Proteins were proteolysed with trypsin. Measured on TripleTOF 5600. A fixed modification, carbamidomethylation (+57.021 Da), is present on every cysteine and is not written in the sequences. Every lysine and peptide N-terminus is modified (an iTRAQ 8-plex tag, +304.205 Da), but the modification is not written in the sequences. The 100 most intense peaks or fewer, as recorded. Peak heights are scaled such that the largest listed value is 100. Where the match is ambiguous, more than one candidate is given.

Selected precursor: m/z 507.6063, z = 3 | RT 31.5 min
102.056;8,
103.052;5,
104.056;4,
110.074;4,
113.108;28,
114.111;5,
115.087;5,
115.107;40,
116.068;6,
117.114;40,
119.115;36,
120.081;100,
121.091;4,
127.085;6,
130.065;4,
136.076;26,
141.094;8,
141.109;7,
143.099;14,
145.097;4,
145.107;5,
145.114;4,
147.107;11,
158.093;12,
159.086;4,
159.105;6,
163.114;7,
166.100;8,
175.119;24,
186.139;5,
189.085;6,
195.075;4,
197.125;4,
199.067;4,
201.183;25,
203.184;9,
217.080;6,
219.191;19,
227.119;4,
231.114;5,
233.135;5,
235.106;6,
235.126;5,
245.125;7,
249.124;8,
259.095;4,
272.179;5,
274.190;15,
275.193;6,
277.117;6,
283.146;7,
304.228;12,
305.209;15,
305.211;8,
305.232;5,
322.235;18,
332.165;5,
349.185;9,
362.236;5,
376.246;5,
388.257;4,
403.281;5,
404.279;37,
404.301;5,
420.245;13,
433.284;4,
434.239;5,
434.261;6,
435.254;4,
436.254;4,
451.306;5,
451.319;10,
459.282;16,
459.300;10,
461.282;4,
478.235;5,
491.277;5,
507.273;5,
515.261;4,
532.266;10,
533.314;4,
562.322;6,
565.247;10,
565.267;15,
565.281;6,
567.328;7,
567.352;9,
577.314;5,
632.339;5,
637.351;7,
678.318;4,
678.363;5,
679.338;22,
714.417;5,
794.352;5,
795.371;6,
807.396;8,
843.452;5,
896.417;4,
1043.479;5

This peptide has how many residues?
The peptide has 10 residues.

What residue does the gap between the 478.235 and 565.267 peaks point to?
The two peaks differ by 87.032; this matches serine (S), residue mass 87.032.

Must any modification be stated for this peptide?
No, there is none to report.

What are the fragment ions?
y1	175.119
y3	349.185
y4	478.235
y5	565.267
y7	807.396
b1	404.279
b2	567.352
b3	714.417
b4	843.452
y1-NH3	158.093
y2-NH3	245.125
imm. E	102.056
imm. Y	136.076
tag ion	305.211
reporter ion	113.108
reporter ion	114.111
reporter ion	115.107
reporter ion	117.114
reporter ion	119.115

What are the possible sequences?
VYFEISESSR (confidence 0.90)

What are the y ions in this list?
y1, y3, y4, y5 and y7.